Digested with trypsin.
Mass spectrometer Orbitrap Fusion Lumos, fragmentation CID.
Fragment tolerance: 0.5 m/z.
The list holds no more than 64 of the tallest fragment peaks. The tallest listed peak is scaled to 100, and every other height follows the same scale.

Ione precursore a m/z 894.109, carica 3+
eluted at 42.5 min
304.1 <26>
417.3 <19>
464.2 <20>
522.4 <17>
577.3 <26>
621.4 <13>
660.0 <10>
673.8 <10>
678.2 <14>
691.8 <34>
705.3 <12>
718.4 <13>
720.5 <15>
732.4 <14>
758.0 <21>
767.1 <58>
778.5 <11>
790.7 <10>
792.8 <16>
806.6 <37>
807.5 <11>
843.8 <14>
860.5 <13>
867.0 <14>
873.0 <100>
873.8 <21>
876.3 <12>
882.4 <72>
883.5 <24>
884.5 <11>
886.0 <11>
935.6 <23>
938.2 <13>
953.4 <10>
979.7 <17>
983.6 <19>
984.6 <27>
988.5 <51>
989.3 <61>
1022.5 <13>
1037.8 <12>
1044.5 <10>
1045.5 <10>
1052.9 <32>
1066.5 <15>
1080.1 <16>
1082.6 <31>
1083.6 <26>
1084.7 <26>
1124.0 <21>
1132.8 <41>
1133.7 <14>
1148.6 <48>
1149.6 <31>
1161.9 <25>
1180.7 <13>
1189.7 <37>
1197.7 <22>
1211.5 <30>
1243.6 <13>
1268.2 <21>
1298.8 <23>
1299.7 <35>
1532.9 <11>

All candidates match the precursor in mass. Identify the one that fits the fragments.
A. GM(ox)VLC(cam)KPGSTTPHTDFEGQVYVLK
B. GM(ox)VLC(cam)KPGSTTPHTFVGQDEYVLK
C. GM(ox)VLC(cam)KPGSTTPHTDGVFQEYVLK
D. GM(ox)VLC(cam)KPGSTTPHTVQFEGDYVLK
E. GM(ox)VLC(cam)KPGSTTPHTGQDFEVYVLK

A - GM(ox)VLC(cam)KPGSTTPHTDFEGQVYVLK.

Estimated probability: 99%
Assigned peaks: 304.1 b3 | 417.3 b4 | 522.4 y4 | 577.3 b5 | 621.4 y5 | 691.8 b13++ | 705.3 b6 | 718.4 y12++ | 720.5 b20+++ | 758.0 y13-H2O++ | 767.1 y13++ | 806.6 y7 | 807.5 y7 isotope | 935.6 y8 | 938.2 b17++ | 979.7 y18-H2O++ | 988.5 y18++ | 1052.9 y19++ | 1080.1 b20++ | 1082.6 y9 | 1083.6 y9 isotope | 1132.8 y20++ | 1148.6 b11 | 1149.6 b11 isotope | 1161.9 b21++ | 1197.7 y10 | 1211.5 b22++ | 1298.8 y11 | 1532.9 y13